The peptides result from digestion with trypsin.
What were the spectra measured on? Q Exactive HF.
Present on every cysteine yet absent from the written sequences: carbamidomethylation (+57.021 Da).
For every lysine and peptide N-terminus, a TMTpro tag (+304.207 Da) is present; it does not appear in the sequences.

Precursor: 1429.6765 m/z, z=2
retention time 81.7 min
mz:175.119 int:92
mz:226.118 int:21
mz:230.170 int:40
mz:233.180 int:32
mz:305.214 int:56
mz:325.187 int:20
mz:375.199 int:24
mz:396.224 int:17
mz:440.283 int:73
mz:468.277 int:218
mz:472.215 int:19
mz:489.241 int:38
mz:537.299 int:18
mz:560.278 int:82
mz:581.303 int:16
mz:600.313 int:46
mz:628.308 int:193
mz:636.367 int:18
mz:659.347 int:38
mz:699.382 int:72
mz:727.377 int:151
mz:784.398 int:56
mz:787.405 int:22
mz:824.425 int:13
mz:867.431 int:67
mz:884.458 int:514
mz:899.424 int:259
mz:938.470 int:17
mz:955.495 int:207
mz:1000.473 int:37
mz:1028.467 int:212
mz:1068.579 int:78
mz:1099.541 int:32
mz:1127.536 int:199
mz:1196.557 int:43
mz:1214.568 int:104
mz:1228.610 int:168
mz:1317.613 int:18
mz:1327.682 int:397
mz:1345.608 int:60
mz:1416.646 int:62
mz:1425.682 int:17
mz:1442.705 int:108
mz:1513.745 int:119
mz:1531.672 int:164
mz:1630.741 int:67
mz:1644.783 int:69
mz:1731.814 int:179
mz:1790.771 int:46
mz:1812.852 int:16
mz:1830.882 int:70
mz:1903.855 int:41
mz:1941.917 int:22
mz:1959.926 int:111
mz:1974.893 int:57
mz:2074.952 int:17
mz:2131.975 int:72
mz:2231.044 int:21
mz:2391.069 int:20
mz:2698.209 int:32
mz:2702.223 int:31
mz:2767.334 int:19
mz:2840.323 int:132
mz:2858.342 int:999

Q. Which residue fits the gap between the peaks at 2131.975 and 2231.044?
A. The observed gap, 99.069, agrees with the residue mass of valine (V), 99.068.

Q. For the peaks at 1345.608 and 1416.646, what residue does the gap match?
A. A difference of 71.038 is observed; it matches alanine (A), residue mass 71.037.

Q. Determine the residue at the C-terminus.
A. Arginine, i.e. R.

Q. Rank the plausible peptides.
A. YCVGDEVSMADVCLAPQVANAER [very high]

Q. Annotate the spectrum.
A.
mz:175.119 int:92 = y1
mz:226.118 int:21 = internal-PQ
mz:230.170 int:40 = ?
mz:233.180 int:32 = ?
mz:305.214 int:56 = whole tag
mz:325.187 int:20 = internal-PQV
mz:375.199 int:24 = y3
mz:396.224 int:17 = internal-APQV
mz:440.283 int:73 = a1
mz:468.277 int:218 = b1
mz:472.215 int:19 = y4-NH3
mz:489.241 int:38 = y4
mz:537.299 int:18 = ?
mz:560.278 int:82 = y5
mz:581.303 int:16 = internal-PQVANA
mz:600.313 int:46 = a2
mz:628.308 int:193 = b2
mz:636.367 int:18 = ?
mz:659.347 int:38 = y6
mz:699.382 int:72 = a3
mz:727.377 int:151 = b3
mz:784.398 int:56 = b4
mz:787.405 int:22 = y7
mz:824.425 int:13 = ?
mz:867.431 int:67 = y8-NH3
mz:884.458 int:514 = y8
mz:899.424 int:259 = b5
mz:938.470 int:17 = y9-NH3
mz:955.495 int:207 = y9
mz:1000.473 int:37 = a6
mz:1028.467 int:212 = b6
mz:1068.579 int:78 = y10
mz:1099.541 int:32 = a7
mz:1127.536 int:199 = b7
mz:1196.557 int:43 = b8-H2O
mz:1214.568 int:104 = b8
mz:1228.610 int:168 = y11
mz:1317.613 int:18 = a9
mz:1327.682 int:397 = y12
mz:1345.608 int:60 = b9
mz:1416.646 int:62 = b10
mz:1425.682 int:17 = y13-NH3
mz:1442.705 int:108 = y13
mz:1513.745 int:119 = y14
mz:1531.672 int:164 = b11
mz:1630.741 int:67 = b12
mz:1644.783 int:69 = y15
mz:1731.814 int:179 = y16
mz:1790.771 int:46 = b13
mz:1812.852 int:16 = ?
mz:1830.882 int:70 = y17
mz:1903.855 int:41 = b14
mz:1941.917 int:22 = y18-H2O
mz:1959.926 int:111 = y18
mz:1974.893 int:57 = b15
mz:2074.952 int:17 = y19
mz:2131.975 int:72 = y20
mz:2231.044 int:21 = y21
mz:2391.069 int:20 = y22
mz:2698.209 int:32 = ?
mz:2702.223 int:31 = ?
mz:2767.334 int:19 = ?
mz:2840.323 int:132 = ?
mz:2858.342 int:999 = precursor